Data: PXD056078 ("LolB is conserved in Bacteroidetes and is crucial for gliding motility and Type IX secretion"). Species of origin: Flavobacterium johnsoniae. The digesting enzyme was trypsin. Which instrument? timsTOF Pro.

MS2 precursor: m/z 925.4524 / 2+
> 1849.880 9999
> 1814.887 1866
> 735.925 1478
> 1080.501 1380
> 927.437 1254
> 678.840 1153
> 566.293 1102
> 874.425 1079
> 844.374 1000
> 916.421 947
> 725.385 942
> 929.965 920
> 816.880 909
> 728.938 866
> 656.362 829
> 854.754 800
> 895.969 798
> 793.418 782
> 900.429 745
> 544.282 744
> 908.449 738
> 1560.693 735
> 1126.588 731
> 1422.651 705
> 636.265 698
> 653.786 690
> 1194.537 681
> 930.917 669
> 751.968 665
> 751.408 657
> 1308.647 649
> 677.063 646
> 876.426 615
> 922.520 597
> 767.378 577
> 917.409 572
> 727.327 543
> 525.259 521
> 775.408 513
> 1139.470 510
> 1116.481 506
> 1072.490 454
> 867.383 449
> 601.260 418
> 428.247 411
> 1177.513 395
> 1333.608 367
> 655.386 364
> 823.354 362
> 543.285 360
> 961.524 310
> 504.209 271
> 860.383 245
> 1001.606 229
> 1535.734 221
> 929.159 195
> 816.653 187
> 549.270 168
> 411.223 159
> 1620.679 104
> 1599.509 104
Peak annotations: y4 (566.293), y6 +QV (793.418), y7 +D (908.449), y9 +GD (1080.501), y10 +N (1194.537), y12 +DL (1422.651), y13 +L (1535.734), b4 (428.247), b6 +DL (656.362), y4-NH3 (549.270), y6-H2O (775.408), y10-NH3 (1177.513), y14-NH3++ (816.880), b4-NH3 (411.223)
Top candidate: ISNLDLNGDDQVDYLR (secure, 99%)
Modified residues: none
Chemical formula: C78H124N22O30
Theoretical neutral mass: 1848.8854 Da
Error: +2.6 ppm
Share of listed intensity explained: 19%
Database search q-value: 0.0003